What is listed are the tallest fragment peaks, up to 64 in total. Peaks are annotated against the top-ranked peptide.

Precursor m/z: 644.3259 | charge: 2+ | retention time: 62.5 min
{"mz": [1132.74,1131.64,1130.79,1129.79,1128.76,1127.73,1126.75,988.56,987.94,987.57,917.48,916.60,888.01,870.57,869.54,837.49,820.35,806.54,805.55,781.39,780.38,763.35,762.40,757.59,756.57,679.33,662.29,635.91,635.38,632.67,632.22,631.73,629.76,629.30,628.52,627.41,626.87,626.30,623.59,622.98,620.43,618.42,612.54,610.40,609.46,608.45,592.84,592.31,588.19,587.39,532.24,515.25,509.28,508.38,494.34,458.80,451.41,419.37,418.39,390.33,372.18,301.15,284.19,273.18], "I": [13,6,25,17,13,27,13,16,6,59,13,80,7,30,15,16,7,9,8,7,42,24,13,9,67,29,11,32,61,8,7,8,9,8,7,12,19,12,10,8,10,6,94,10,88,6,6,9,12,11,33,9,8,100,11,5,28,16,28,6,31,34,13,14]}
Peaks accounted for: y1 +K[TMTpro] (451.41); y2 +G (508.38); y3 +T (609.46); y4 +F (756.57); y5 +C[Carbamidomethyl] (916.60); y5^2+ (458.80); y6 +A (987.57); y6^2+ (494.34); y7^2+ +W (587.39); b2 +NW (301.15); b3 +A (372.18); b4 +C[Carbamidomethyl] (532.24); b5 +F (679.33); b6 +T (780.38); b7 +G (837.49); b2-NH3 (284.19); b4-NH3 (515.25); b5-NH3 (662.29); b6-H2O (762.40); b6-NH3 (763.35); b7-NH3 (820.35); a2 (273.18); p-H2O^2+ (635.38); y2 iso1 (509.28); y3 iso1 (610.40); y4 iso1 (757.59); b6 iso1 (781.39); y5 iso1 (917.48)
Match: NWAC[Carbamidomethyl]FTGK[TMTpro] (very high)
Modifications: carbamidomethylation on C4 and a TMTpro tag on K8 | Calculated mass: 1286.6402 Da | Precursor error: -2.3 ppm | Matched intensity: 61% | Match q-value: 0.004 | Protein match: Dipeptidyl peptidase 1 (CTSC, P53634) | Location: 133-140 | Protein's organism: Homo sapiens | Neutral mass: 1286.637 Da

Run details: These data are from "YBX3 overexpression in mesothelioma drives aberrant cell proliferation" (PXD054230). Sample organism: Homo sapiens. Sample details: material: cultured cells; extract: OOPS interface (RNA-bound proteins); mixed conditions: mesothelioma patient-derived cell lines 7T, 8T, 13T and healthy primary control cells. Proteins were proteolysed with trypsin. The measurements used Orbitrap Fusion Lumos as the mass spectrometer and CID for fragmentation. Low-resolution MS/MS; allow 0.5 m/z on fragment masses.